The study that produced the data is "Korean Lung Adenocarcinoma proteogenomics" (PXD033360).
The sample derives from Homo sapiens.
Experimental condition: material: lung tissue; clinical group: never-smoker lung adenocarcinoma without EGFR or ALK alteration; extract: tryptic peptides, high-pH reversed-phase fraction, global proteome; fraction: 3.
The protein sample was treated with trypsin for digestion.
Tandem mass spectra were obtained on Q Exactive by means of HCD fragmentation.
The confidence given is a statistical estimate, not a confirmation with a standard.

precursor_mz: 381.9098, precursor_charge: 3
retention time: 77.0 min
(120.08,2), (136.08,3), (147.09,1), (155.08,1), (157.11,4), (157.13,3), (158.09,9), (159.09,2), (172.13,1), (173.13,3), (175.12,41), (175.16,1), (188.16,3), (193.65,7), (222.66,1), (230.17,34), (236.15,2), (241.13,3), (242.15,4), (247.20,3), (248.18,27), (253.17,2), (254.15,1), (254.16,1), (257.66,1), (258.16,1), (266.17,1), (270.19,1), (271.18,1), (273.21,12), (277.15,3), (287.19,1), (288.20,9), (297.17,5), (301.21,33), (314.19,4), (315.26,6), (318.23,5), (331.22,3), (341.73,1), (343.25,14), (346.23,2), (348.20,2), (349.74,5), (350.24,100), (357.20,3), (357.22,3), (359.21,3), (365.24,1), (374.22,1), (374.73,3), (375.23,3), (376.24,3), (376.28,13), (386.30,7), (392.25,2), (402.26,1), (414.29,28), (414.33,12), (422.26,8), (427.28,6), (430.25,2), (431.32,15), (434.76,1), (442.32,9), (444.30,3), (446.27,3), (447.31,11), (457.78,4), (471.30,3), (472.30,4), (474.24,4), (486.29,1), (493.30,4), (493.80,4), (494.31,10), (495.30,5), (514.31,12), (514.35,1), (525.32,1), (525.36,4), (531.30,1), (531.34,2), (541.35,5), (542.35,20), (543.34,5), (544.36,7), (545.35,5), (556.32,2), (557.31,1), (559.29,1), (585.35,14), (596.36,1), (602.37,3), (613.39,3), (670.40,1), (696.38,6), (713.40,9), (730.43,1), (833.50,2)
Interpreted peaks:
  175.12 y(1)
  331.22 y(2)
  444.30 y(3)
  222.66 y(3)++
  531.34 y(4)
  266.17 y(4)++
  602.37 y(5)
  730.43 y(6)
  422.26 y(7)++
  301.21 b(1)
  414.29 b(2)
  542.35 b(3)
  613.39 b(4)
  157.11 y(1)-H2O
  158.09 y(1)-NH3
  314.19 y(2)-NH3
  427.28 y(3)-NH3
  514.31 y(4)-NH3
  257.66 y(4)-NH3++
  585.35 y(5)-NH3
  713.40 y(6)-NH3
  357.20 y(6)-NH3++
  525.32 b(3)-NH3
  596.36 b(4)-NH3
  273.21 a(1)
  386.30 a(2)
  514.35 a(3)
  376.24 parent-NH3+++
  357.22 SIR internal
  230.17 whole tag
Best candidate: [+229.1629]-AIQASIRR (prob. 99%)
Mods: a TMT 6/10/11-plex tag on the N-terminus | Precursor error: -1.0 ppm | Protein: RalBP1-associated Eps domain-containing protein 1 (REPS1, Q96D71) | Taxon: Homo sapiens